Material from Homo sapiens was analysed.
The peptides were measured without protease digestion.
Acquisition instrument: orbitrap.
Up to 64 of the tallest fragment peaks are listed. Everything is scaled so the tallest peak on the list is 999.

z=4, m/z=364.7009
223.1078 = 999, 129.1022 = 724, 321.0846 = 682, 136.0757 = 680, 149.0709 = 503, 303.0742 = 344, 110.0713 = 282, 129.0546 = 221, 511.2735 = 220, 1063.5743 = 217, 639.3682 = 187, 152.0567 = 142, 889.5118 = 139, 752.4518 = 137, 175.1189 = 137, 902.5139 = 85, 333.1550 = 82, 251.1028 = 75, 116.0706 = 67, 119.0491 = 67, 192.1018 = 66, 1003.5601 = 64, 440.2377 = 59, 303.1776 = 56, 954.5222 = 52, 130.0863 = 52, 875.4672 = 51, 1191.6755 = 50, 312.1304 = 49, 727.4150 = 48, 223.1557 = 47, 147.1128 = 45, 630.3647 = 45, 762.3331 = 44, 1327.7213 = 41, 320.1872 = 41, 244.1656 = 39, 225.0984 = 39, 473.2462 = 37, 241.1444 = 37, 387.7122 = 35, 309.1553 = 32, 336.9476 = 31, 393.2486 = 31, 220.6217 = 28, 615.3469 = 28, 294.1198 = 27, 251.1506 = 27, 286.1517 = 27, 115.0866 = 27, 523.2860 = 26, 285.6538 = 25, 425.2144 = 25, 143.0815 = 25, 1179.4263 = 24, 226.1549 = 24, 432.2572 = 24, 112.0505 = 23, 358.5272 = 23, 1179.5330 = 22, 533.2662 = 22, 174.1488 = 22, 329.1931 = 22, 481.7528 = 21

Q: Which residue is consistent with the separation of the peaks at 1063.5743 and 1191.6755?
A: The match is lysine (K): gap 128.1012, residue mass 128.0950.

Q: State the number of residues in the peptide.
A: It has 12 residues.

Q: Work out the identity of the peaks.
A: 136.08 [imm(Y)], 110.07 [imm(H)], 511.27 [y4], 1063.57 [y9], 639.37 [y5], 889.51 [y7], 752.45 [y6], 175.12 [y1], 440.24 [y3], 303.18 [y2], 1191.68 [y10], 312.13 [int SSH], 320.19 [y5++], 220.62 [y3++], 294.12 [int SSH-H2O], 286.15 [y2-NH3], 523.29 [y9-H2O++], 425.21 [int SSHL]

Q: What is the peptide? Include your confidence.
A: YTKSSHLKAHQR - 99%

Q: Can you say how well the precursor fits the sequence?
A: Theoretical m/z = 364.7008, thus error = +0.2 ppm.